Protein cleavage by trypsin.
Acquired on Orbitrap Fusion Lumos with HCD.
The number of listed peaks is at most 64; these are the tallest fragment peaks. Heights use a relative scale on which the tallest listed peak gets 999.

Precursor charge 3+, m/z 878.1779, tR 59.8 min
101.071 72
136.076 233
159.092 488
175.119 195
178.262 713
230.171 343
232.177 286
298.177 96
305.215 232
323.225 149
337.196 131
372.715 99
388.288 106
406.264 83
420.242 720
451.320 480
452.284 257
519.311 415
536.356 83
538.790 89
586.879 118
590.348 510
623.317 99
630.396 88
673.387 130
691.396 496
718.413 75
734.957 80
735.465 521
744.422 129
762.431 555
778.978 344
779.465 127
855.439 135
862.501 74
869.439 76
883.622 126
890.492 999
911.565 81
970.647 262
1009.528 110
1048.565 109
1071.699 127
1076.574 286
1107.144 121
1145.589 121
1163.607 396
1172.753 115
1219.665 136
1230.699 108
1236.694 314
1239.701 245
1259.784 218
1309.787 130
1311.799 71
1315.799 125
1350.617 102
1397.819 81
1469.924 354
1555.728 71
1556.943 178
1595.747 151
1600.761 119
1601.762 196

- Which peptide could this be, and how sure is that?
  (tmtpro)-DVATAQWSPLSTTSK(tmtpro)K(tmtpro) (99%)

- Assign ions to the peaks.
  * 451.32 = y1 +K(tmtpro)
* 883.62 = y2 +K(tmtpro)
* 970.65 = y3 +S
* 1071.70 = y4 +T
* 536.36 = y4²⁺
* 1172.75 = y5 +T
* 586.88 = y5²⁺
* 1259.78 = y6 +S
* 630.40 = y6²⁺
* 1469.92 = y8 +PL
* 735.47 = y8²⁺
* 1556.94 = y9 +S
* 778.98 = y9²⁺
* 1107.14 = y15²⁺
* 420.24 = b1 +(tmtpro)-D
* 519.31 = b2 +V
* 590.35 = b3 +A
* 691.40 = b4 +T
* 762.43 = b5 +A
* 890.49 = b6 +Q
* 1076.57 = b7 +W
* 1163.61 = b8 +S
* 673.39 = b4-H2O
* 744.42 = b5-H2O
* 1145.59 = b8-H2O
* 862.50 = a6
* 298.18 = SPL internal
* 101.07 = Q immonium
* 159.09 = W immonium
* 305.22 = cleaved tag

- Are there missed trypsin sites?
  1 missed, following K15.

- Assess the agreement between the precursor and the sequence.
  The theoretical value, m/z 878.1757, yields a relative error of +2.5 ppm.

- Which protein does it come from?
  Titin (Ttn, A2ASS6), residues 19139 to 19154.

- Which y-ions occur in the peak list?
  y1, y2, y3, y4, y5, y6, y8, y9 and y15.